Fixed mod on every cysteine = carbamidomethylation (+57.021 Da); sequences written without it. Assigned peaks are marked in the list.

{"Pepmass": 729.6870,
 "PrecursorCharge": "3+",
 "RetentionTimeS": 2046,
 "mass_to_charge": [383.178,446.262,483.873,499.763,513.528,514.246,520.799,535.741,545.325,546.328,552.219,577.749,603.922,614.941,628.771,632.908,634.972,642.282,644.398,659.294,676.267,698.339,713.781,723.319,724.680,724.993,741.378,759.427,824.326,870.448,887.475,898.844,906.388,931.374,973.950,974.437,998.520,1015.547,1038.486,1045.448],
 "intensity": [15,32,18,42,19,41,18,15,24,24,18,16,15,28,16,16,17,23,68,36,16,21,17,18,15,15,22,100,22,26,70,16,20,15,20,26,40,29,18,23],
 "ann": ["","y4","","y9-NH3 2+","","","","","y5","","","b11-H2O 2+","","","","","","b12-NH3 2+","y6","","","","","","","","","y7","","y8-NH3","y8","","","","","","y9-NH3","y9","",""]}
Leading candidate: LQKDEGEDEGAQQDVVEAVK [0.90]
PTMs: none | Elemental formula: C90H147N25O38 | Calculated monoisotopic mass: 2186.0339 Da | Precursor error: +2.4 ppm | Intensity explained: 45% | Bonds covered: 6 of 19 | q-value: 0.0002 | Protein match: Inhibin beta A chain-like (LOC113066050, A0A6P6MA72) | Precursor neutral mass: 2186.039 Da | Order taken from the database: L1-A11, E17-K20

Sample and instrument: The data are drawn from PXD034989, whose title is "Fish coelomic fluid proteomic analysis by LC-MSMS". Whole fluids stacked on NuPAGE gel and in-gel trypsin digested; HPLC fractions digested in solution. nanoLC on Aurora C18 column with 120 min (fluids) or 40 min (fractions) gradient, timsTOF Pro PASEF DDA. The enzyme used for digestion was trypsin. Mass spectrometer: timsTOF Pro.